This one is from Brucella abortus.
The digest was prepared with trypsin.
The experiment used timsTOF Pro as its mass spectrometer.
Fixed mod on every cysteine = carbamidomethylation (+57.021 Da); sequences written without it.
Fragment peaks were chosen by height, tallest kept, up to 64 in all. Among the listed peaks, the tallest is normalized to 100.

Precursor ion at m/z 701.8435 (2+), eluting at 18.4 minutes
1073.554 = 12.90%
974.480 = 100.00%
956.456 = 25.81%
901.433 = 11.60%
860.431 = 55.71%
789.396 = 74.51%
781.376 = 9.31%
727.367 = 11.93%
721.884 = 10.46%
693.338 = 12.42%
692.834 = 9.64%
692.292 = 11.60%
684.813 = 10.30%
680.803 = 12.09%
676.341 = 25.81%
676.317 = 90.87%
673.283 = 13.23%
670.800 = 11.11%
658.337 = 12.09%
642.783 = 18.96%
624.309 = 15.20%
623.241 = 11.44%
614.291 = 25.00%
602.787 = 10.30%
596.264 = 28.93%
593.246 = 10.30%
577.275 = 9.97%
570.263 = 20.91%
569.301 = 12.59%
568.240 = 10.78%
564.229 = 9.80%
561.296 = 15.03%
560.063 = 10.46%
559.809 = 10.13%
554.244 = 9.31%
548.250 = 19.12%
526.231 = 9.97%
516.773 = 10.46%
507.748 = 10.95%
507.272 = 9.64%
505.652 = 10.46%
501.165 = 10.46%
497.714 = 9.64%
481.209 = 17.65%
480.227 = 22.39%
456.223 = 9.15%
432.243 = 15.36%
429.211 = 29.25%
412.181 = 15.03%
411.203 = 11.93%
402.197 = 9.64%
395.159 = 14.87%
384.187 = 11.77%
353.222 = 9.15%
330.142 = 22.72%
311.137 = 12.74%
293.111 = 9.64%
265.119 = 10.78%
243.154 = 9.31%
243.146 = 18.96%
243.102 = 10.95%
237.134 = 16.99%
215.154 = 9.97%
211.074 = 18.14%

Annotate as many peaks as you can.
y4 432.243 | y5 +E 561.296 | y6 +N[+0.9840] 676.317 | y7 +I 789.396 | y8 +A 860.431 | y9 +N 974.480 | y10 +V 1073.554 | y13^2 +AGN 658.337 | b4 330.142 | b5 +V 429.211 | b7 +NA 614.291 | b8 +I 727.367 | y9-18 956.456 | b5-18 411.203 | b5-17 412.181 | b6-17 526.231 | precursor-18^2 692.834 | precursor-17^2 693.338

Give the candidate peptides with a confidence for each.
SAGNVNAIN[+0.9840]EVDAK (firm, 98%)